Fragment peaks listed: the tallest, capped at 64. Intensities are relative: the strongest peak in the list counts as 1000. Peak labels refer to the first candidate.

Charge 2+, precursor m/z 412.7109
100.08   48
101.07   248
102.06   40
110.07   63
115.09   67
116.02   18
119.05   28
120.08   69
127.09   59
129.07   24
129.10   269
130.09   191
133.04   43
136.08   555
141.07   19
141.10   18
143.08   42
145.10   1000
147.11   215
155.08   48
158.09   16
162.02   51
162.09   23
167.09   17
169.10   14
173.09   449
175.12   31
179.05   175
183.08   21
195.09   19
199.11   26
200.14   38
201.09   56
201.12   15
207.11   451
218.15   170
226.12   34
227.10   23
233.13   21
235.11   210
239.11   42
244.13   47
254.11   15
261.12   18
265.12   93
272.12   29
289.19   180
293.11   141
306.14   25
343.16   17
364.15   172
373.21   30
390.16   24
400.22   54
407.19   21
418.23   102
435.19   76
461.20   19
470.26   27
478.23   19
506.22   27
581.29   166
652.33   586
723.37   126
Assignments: 147.11 = y1; 218.15 = y2; 289.19 = y3; 418.23 = y4; 581.29 = y5; 652.33 = y6; 723.37 = y7; 173.09 = b2; 244.13 = b3; 407.19 = b4; 129.10 = y1-H2O; 130.09 = y1-NH3; 200.14 = y2-H2O; 201.12 = y2-NH3; 400.22 = y4-H2O; 155.08 = b2-H2O; 226.12 = b3-H2O; 145.10 = a2; 115.09 = internal-AA-CO; 143.08 = internal-AA; 183.08 = internal-EA-H2O; 201.09 = internal-EA; 207.11 = internal-AY-CO; 235.11 = internal-AY; 254.11 = internal-EAA-H2O; 265.12 = internal-YE-CO; 272.12 = internal-EAA; 293.11 = internal-YE; 306.14 = internal-AAY; 364.15 = internal-AYE; 435.19 = internal-AAYE; 102.06 = immonium E; 136.08 = immonium Y
Peptide: TAAYEAAK (confident, 99%)
Formula: C36H57N9O13; Monoisotopic mass: 823.4076 Da; Precursor mass error: -0.4 ppm; Matched intensity: 82%; Bond coverage: 7 of 7; Protein match: BMA-HRP-2, isoform a (Bma-hrp-2, A0A0I9NB42); Precursor neutral mass: 823.407 Da; Stretches of unproven order: none

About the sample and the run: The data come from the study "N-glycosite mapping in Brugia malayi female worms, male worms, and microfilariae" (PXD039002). The sample is from Brugia malayi. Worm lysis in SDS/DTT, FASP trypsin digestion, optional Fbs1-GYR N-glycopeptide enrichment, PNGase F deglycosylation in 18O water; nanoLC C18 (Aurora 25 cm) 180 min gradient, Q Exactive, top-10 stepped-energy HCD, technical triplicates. Conditions of this sample: material: microfilariae; time: microfilariae; treatment: PNGase F deglycosylation in 18O water; extract: total tryptic peptides (no enrichment). Digested with trypsin. The instrument was Q Exactive, and the fragmentation method was HCD.